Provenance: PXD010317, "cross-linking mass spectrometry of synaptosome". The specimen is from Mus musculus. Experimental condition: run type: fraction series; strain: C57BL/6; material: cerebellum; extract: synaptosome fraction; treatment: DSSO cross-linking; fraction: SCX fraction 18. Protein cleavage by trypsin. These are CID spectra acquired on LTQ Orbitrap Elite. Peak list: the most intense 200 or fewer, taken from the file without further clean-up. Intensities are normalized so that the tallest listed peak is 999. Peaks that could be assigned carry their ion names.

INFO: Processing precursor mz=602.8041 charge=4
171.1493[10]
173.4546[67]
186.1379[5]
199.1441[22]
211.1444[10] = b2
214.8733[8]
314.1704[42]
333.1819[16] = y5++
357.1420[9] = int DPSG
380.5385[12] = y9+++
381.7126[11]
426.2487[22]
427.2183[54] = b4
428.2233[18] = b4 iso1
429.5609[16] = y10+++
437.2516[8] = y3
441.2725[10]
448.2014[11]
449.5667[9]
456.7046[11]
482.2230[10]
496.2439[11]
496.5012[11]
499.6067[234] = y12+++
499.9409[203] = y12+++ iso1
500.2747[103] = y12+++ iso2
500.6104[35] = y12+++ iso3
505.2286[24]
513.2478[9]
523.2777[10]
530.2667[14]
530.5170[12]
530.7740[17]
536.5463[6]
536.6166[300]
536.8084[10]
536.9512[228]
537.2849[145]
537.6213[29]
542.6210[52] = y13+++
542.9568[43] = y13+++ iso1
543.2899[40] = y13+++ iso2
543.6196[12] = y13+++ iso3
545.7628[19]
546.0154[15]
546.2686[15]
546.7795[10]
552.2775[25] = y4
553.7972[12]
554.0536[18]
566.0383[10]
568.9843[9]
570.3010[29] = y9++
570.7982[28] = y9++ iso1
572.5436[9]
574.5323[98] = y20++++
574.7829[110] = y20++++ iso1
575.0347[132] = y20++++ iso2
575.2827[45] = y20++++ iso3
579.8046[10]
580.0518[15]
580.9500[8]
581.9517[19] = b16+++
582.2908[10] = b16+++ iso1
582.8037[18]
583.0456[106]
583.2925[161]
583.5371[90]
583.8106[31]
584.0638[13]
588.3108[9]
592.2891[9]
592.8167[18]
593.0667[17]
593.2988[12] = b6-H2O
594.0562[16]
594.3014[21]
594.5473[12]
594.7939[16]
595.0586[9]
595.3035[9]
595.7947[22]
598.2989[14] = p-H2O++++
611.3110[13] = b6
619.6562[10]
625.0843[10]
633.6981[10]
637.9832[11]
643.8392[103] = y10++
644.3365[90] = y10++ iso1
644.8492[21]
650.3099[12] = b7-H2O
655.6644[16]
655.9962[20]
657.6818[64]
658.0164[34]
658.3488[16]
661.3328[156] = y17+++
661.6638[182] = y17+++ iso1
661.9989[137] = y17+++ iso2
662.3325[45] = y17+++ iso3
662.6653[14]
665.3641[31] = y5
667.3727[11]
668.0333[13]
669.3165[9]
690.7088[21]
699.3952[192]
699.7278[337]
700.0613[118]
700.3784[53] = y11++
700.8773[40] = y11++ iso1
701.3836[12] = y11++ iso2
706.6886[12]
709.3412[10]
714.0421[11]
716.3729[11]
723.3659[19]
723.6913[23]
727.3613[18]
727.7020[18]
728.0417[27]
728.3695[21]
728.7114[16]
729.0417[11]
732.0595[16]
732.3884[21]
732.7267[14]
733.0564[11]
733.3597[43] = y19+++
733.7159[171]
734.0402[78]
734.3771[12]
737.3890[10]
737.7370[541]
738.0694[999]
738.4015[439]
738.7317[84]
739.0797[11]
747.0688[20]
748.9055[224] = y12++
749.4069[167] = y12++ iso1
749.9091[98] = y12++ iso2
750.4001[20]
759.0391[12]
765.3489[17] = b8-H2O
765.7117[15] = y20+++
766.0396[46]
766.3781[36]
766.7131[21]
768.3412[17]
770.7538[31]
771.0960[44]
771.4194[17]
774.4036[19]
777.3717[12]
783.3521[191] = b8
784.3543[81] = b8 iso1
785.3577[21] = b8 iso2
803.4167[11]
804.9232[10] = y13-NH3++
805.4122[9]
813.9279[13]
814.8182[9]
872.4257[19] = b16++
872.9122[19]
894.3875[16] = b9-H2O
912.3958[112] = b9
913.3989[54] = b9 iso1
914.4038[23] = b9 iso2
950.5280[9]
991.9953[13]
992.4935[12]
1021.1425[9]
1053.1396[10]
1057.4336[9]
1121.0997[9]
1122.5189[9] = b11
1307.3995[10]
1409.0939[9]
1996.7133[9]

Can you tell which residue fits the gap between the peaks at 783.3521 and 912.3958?
Here the gap is 129.0437, a match for glutamate (E) with its residue mass of 129.0426.

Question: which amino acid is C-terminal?
Tyrosine, symbol Y.

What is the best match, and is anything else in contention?
  LPTDPSGDEPIFHISHIDRVY (99%)